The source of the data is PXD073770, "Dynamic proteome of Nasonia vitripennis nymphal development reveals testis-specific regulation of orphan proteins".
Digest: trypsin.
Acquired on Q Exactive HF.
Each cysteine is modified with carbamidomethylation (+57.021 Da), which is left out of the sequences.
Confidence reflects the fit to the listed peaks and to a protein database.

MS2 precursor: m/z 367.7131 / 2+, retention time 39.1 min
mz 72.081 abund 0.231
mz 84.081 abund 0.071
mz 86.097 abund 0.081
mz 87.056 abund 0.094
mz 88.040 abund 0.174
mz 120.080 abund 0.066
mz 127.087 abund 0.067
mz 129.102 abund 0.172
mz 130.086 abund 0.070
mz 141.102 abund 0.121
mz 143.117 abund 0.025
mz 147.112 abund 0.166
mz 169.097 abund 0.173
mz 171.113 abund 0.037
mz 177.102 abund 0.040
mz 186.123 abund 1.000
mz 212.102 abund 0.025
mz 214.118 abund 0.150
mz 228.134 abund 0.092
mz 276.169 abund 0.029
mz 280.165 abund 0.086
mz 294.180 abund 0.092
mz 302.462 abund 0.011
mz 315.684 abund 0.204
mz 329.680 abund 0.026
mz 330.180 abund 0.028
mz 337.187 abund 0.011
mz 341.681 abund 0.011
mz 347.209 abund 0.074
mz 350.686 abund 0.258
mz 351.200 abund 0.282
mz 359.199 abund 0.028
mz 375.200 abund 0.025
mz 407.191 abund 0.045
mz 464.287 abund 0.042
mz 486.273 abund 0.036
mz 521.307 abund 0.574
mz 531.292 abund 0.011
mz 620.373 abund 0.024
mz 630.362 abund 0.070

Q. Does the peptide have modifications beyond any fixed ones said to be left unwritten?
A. No, nothing to report.

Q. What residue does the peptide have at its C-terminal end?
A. Residue: lysine (K).

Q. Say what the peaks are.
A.
  147.112 y1
  294.180 y2
  351.200 y3
  464.287 y4
  521.307 y5
  620.373 y6
  214.118 b2
  129.102 y1-H2O
  130.086 y1-NH3
  276.169 y2-H2O
  87.056 a1
  186.123 a2
  359.199 precursor-NH3++
  143.117 internal-GL-CO
  171.113 internal-GL
  228.134 internal-GLG
  375.200 internal-GLGF
  72.081 immonium V
  84.081 immonium K-NH3
  86.097 immonium L/I
  120.080 immonium F

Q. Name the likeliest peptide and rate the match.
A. NVGLGFK [very high, 99%]

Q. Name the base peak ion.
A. m/z 186.123 is identified as a2, representing the first 2 residues (NV), charge 1+, minus CO.

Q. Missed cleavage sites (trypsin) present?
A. No site was missed.

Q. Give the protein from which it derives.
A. Small ribosomal subunit protein uS17 (100113518, A0A7M7HBH6), residues 35 to 41.